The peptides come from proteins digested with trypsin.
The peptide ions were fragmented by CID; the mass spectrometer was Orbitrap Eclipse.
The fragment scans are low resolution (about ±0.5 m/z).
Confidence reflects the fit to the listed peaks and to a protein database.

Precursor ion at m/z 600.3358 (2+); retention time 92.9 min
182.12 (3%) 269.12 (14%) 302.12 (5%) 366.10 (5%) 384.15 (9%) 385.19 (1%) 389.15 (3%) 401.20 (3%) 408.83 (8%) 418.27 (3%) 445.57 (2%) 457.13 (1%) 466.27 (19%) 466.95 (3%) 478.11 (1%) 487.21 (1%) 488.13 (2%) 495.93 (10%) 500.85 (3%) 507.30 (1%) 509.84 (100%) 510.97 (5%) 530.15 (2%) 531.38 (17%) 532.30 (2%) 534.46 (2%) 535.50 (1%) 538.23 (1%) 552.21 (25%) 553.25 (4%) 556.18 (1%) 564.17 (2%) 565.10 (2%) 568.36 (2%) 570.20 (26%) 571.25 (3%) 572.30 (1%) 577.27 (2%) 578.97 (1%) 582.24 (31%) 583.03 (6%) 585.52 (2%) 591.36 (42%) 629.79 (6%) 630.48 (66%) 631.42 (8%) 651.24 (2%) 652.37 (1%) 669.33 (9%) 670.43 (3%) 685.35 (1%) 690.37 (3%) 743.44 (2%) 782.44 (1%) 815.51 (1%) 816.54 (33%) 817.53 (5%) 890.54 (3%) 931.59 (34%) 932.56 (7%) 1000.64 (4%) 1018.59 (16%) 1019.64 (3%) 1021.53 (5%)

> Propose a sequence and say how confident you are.
[+304.2071]-LIVWDSY, probability 99%

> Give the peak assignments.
{"182.12": "y1", "269.12": "y2", "366.10": "y3-H2O", "384.15": "y3", "385.19": "y3+i", "418.27": "b1", "531.38": "b2", "532.30": "b2+i", "552.21": "y4-H2O", "553.25": "y4-H2O+i", "570.20": "y4", "571.25": "y4+i", "591.36": "precursor-H2O²⁺", "630.48": "b3", "631.42": "b3+i", "651.24": "y5-H2O", "652.37": "y5-H2O+i", "669.33": "y5", "670.43": "y5+i", "816.54": "b4", "817.53": "b4+i", "931.59": "b5", "932.56": "b5+i", "1000.64": "b6-H2O", "1018.59": "b6", "1019.64": "b6+i"}

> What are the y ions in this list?
y1, y2, y3, y4 and y5.

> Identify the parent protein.
Guanine nucleotide-binding protein G(I)/G(S)/G(T) subunit beta-3 (GNB3, P16520), residues 79 to 85.

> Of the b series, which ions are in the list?
b1, b2, b3, b4, b5 and b6.

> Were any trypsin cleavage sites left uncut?
Missed sites: 0.